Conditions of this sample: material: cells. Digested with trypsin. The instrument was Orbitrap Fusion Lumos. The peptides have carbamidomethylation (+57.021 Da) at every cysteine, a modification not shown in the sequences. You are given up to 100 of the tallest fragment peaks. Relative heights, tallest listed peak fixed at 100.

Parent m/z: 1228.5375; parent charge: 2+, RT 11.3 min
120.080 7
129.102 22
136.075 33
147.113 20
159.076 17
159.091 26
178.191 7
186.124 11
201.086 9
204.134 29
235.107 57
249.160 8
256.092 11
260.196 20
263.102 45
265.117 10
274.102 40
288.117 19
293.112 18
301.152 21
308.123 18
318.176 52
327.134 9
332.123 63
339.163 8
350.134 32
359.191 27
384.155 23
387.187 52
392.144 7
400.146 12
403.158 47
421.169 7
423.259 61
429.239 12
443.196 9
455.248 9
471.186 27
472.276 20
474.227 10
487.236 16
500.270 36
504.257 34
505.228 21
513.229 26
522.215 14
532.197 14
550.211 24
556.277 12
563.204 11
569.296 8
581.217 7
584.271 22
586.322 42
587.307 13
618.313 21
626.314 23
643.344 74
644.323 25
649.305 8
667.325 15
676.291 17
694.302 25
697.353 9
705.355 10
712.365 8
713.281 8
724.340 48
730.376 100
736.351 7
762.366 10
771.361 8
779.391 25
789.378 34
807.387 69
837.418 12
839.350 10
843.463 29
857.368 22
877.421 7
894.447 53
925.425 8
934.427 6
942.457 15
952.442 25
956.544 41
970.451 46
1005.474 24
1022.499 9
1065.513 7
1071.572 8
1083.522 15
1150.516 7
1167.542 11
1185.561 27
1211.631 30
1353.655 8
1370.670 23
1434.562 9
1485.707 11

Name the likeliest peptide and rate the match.
DFSAEYEEDGKYQGLGYWNGK - 0.99

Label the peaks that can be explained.
* 147.113 = y1
* 204.134 = y2
* 318.176 = y3
* 504.257 = y4
* 667.325 = y5
* 724.340 = y6
* 837.418 = y7
* 894.447 = y8
* 1022.499 = y9
* 1185.561 = y10
* 1370.670 = y12
* 1485.707 = y13
* 263.102 = b2
* 350.134 = b3
* 421.169 = b4
* 550.211 = b5
* 713.281 = b6
* 1434.562 = b12
* 129.102 = y1-H2O
* 186.124 = y2-H2O
* 301.152 = y3-NH3
* 487.236 = y4-NH3
* 877.421 = y8-NH3
* 1005.474 = y9-NH3
* 1353.655 = y12-NH3
* 332.123 = b3-H2O
* 403.158 = b4-H2O
* 532.197 = b5-H2O
* 235.107 = a2
* 522.215 = a5
* 288.117 = int(SAE)
* 120.080 = imm(F)
* 136.075 = imm(Y)
* 159.091 = imm(W)